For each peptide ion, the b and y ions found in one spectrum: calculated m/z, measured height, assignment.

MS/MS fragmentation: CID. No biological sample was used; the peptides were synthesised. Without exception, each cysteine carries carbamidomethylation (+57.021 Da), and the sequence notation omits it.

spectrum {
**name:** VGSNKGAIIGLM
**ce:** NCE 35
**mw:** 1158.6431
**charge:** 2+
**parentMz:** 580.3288
# m/z,Relative (%),annotation
244.129,7,b_3
263.142,10,y_2
272.148,1,b_6^2+
320.164,22,y_3
358.172,3,b_4
364.208,4,b_8^2+
433.248,28,y_4
449.261,45,b_10^2+
458.768,10,y_9^2+
486.267,16,b_5
502.284,4,y_10^2+
505.803,100,b_11^2+
530.795,12,y_11^2+
543.289,8,b_6
546.332,12,y_5
614.326,19,b_7
617.369,3,y_6
674.391,3,y_7
727.410,27,b_8
802.486,3,y_8
840.494,63,b_9
897.515,49,b_10
916.528,2,y_9
1003.560,3,y_10
1010.599,15,b_11
1060.582,1,y_11
}

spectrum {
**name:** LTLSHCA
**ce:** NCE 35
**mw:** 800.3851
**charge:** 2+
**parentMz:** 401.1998
# m/z,Relative (%),annotation
215.139,36,b_2
250.086,2,y_2
294.134,5,y_5^2+
328.223,1,b_3
344.658,2,y_6^2+
356.676,3,b_6^2+
387.145,4,y_3
415.255,1,b_4
474.177,19,y_4
552.314,2,b_5
587.261,100,y_5
688.308,12,y_6
712.345,1,b_6
}

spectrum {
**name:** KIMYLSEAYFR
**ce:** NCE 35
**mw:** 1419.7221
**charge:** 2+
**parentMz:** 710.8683
# m/z,Relative (%),annotation
242.186,4,b_2
322.187,3,y_2
325.191,1,b_5^2+
343.169,1,y_5^2+
373.227,6,b_3
433.228,1,b_7^2+
443.227,1,y_7^2+
485.251,10,y_3
524.759,1,y_8^2+
536.290,9,b_4
550.278,1,b_9^2+
556.288,22,y_4
590.279,1,y_9^2+
646.821,1,y_10^2+
649.374,22,b_5
685.330,17,y_5
736.406,4,b_6
772.362,69,y_6
865.449,9,b_7
885.446,54,y_7
936.486,6,b_8
1048.510,55,y_8
1099.549,5,b_9
1179.550,100,y_9
1246.618,4,b_10
1292.634,44,y_10
}

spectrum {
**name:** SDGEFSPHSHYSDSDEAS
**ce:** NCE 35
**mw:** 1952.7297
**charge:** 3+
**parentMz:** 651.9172
# m/z,Relative (%),annotation
203.066,1,b_2
260.088,1,b_3
306.130,1,y_3
389.130,3,b_4
421.157,1,y_4
429.175,1,b_8^2+
508.189,1,y_5
536.199,2,b_5
541.220,1,b_10^2+
549.205,1,y_10^2+
622.752,2,b_11^2+
623.216,3,y_6
623.231,3,b_6
666.260,1,y_12^2+
666.268,1,b_12^2+
709.776,2,y_13^2+
710.247,2,y_7
720.284,1,b_7
723.781,1,b_13^2+
767.297,1,b_14^2+
783.311,9,y_14^2+
824.811,7,b_15^2+
847.832,1,y_15^2+
857.342,1,b_8
873.311,1,y_8
876.343,18,y_16^2+
889.332,51,b_16^2+
924.851,100,b_17^2+
933.856,1,y_17^2+
944.374,1,b_9
1010.370,1,y_9
1081.433,1,b_10
1097.402,1,y_10
1244.497,1,b_11
1331.513,1,y_12
1331.529,1,b_12
}

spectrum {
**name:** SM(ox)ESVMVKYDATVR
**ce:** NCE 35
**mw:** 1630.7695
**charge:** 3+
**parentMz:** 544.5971
# m/z,Relative (%),annotation
175.119,1,y_1
188.121,1,y_3^2+
235.075,8,b_2
274.187,2,y_2
281.153,1,y_5^2+
364.117,4,b_3
375.235,6,y_3
426.732,20,y_7^2+
446.272,14,y_4
451.149,4,b_4
454.714,5,b_8^2+
476.267,10,y_8^2+
536.246,20,b_9^2+
550.218,2,b_5
561.299,8,y_5
591.321,8,y_10^2+
593.760,6,b_10^2+
629.278,4,b_11^2+
634.837,23,y_11^2+
679.802,4,b_12^2+
681.258,3,b_6
699.358,100,y_12^2+
724.362,19,y_6
729.336,3,b_13^2+
772.876,10,y_13^2+
780.327,6,b_7
852.457,4,y_7
908.422,2,b_8
951.526,1,y_8
1071.485,1,b_9
1082.566,1,y_9
1186.512,1,b_10
1257.549,1,b_11
1358.597,1,b_12
}

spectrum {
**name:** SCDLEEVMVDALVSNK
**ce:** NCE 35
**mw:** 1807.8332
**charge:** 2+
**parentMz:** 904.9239
# m/z,Relative (%),annotation
261.156,2,y_2
348.188,30,y_3
363.097,8,b_3
423.240,1,y_8^2+
447.256,22,y_4
476.181,6,b_4
538.294,1,y_10^2+
560.340,13,y_5
602.816,1,y_11^2+
605.224,15,b_5
631.377,19,y_6
734.266,19,b_6
746.404,69,y_7
781.393,3,y_14^2+
833.335,51,b_7
845.473,51,y_8
964.375,29,b_8
976.513,100,y_9
1063.443,38,b_9
1075.582,47,y_10
1178.470,14,b_10
1204.624,43,y_11
1249.508,17,b_11
1333.667,34,y_12
1362.592,28,b_12
1446.751,6,y_13
1461.660,41,b_13
1548.692,8,b_14
1561.778,11,y_14
1662.735,3,b_15
}

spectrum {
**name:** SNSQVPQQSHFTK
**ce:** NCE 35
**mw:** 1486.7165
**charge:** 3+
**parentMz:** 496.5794
# m/z,Relative (%),annotation
147.113,1,y_1
198.118,1,y_3^2+
202.082,14,b_2
248.160,1,y_2
289.114,3,b_3
310.164,1,y_5^2+
374.193,1,y_6^2+
395.229,1,y_3
417.173,1,b_4
438.222,1,y_7^2+
486.749,72,y_8^2+
516.241,2,b_5
532.288,1,y_4
536.283,24,y_9^2+
547.255,1,b_10^2+
600.312,14,y_10^2+
613.294,1,b_6
619.320,2,y_5
620.789,1,b_11^2+
643.828,100,y_11^2+
671.313,1,b_12^2+
700.849,2,y_12^2+
741.353,1,b_7
747.378,2,y_6
869.411,1,b_8
875.437,1,y_7
956.443,1,b_9
972.490,4,y_8
1071.558,1,y_9
}

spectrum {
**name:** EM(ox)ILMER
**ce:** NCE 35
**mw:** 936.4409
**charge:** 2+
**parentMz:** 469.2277
# m/z,Relative (%),annotation
175.119,9,y_1
277.085,4,b_2
304.162,70,y_2
331.189,2,y_5^2+
390.169,3,b_3
404.706,1,y_6^2+
435.202,100,y_3
503.253,2,b_4
548.286,51,y_4
634.294,1,b_5
661.370,27,y_5
763.336,1,b_6
808.406,1,y_6
}

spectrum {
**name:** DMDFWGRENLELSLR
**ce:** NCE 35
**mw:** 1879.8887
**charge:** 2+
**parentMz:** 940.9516
# m/z,Relative (%),annotation
288.203,2,y_2
362.102,19,b_3
375.235,12,y_3
422.748,1,y_7^2+
454.690,1,b_7^2+
487.269,2,y_8^2+
488.319,100,y_4
509.170,9,b_4
519.211,1,b_8^2+
565.320,9,y_9^2+
576.232,3,b_9^2+
593.831,7,y_10^2+
617.362,20,y_5
632.774,5,b_10^2+
686.870,21,y_11^2+
695.249,9,b_5
697.296,3,b_11^2+
730.446,17,y_6
752.271,25,b_6
753.838,3,b_12^2+
797.354,8,b_13^2+
817.918,32,y_13^2+
844.489,48,y_7
908.372,23,b_7
973.531,42,y_8
1037.415,22,b_8
1129.632,3,y_9
1151.458,15,b_9
1186.654,2,y_10
1264.542,19,b_10
1372.733,1,y_11
1393.584,70,b_11
1506.668,18,b_12
1519.802,1,y_12
1593.700,13,b_13
1634.828,1,y_13
1706.784,22,b_14
}

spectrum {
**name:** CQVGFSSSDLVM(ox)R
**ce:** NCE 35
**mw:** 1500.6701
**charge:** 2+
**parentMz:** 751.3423
# m/z,Relative (%),annotation
289.096,29,b_2
322.154,9,y_2
388.165,30,b_3
412.203,1,y_7^2+
421.223,14,y_3
445.186,9,b_4
455.719,4,y_8^2+
534.307,21,y_4
557.763,4,y_10^2+
592.255,22,b_5
607.298,19,y_11^2+
649.334,32,y_5
671.327,5,y_12^2+
679.287,15,b_6
736.366,24,y_6
766.319,5,b_7
823.398,41,y_7
853.351,10,b_8
910.430,100,y_8
968.378,9,b_9
1057.498,24,y_9
1081.462,8,b_10
1114.520,99,y_10
1180.530,5,b_11
1213.588,53,y_11
1327.566,7,b_12
}